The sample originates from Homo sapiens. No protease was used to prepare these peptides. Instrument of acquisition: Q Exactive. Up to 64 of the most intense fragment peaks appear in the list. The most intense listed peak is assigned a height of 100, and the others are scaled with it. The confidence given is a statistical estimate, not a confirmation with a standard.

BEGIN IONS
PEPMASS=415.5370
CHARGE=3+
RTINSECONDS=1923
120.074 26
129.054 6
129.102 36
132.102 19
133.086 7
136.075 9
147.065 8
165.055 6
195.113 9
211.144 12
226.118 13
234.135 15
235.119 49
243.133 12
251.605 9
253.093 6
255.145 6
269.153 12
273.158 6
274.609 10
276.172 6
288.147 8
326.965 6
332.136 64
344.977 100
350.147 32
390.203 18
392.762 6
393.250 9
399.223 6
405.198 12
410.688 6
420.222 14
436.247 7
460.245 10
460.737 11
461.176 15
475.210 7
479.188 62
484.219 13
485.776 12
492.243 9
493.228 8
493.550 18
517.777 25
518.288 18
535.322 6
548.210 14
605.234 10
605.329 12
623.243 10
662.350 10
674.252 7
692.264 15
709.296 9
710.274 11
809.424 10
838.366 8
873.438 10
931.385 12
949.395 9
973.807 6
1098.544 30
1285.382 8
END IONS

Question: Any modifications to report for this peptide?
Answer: Modifications to report: none.

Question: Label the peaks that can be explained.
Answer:
y1	132.102
y4	535.322
b2	235.119
b3	350.147
b4	479.188
b6	623.243
b7	710.274
b8	838.366
b9^2+	493.228
y2-NH3	243.133
y3-NH3	390.203
y5-NH3	605.329
y6-NH3	662.350
b3-H2O	332.136
b4-H2O	461.176
b5-H2O	548.210
b5-H2O^2+	274.609
b6-H2O	605.234
b7-H2O	692.264
b8-H2O^2+	410.688
b9-H2O^2+	484.219
int. GSK-H2O	255.145
int. GSK	273.158
int. KF	276.172
int. GSKF	420.222

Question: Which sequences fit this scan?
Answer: HPDESGSKFQL - 99%

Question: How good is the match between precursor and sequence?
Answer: With a calculated m/z of 415.5350, the error comes to +4.7 ppm.

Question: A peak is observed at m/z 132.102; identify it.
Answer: The signal at m/z 132.102 corresponds to y1, namely the last residue (L), charge 1+.